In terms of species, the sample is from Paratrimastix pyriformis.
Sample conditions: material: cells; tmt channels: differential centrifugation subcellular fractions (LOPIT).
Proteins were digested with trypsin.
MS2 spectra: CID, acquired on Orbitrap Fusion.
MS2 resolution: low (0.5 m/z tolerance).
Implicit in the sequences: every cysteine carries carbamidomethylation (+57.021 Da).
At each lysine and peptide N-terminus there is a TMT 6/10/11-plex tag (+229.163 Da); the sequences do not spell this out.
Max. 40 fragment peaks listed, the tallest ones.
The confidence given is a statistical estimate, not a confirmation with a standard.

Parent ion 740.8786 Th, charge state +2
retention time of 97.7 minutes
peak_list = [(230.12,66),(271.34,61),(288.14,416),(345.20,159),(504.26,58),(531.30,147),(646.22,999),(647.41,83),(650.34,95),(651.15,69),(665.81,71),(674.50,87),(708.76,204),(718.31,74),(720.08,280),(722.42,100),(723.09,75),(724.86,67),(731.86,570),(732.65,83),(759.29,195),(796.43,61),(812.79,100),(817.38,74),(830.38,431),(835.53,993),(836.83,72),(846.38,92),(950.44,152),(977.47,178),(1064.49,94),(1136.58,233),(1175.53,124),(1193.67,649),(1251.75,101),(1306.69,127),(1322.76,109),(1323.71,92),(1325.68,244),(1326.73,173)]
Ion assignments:
m/z 288.14: y2
m/z 504.26: y4
m/z 722.42: y6
m/z 835.53: y7
m/z 950.44: y8
m/z 1136.58: y10
m/z 345.20: b1
m/z 531.30: b3
m/z 646.22: b4
m/z 759.29: b5
m/z 830.38: b6
m/z 977.47: b7
m/z 1064.49: b8
m/z 1193.67: b9
m/z 1306.69: b10
m/z 817.38: y7-18
m/z 1175.53: b9-18
m/z 731.86: parent-18^2
m/z 647.41: b4 isotope
Top hit: DGEDLAFSEIR
Confidence: 0.99
Not ruled out: none
Share of listed intensity explained: 72%
Organism: Paratrimastix pyriformis
Precursor neutral mass: 1479.743 Da
Order not fixed by the main ion series: G2-E3